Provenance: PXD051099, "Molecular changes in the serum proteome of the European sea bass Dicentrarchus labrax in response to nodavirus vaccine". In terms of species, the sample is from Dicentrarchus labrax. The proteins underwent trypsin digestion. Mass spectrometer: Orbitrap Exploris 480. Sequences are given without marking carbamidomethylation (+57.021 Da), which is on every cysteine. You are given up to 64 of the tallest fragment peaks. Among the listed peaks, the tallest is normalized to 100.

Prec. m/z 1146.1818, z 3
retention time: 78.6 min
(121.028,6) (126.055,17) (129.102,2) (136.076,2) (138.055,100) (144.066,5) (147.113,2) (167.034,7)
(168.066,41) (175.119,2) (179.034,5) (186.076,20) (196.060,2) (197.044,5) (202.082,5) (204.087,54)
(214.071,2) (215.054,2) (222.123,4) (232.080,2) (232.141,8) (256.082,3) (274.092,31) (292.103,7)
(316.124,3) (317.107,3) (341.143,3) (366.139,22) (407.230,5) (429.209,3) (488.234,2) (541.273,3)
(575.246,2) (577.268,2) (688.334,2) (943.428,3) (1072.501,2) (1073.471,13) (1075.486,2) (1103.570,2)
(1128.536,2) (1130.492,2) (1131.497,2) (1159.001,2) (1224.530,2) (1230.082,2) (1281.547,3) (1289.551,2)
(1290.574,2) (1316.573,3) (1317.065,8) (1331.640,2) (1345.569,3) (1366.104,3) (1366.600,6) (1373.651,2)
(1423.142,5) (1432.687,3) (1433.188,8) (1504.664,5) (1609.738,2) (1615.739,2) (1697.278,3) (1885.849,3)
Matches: none found
Precursor neutral mass: 3435.524 Da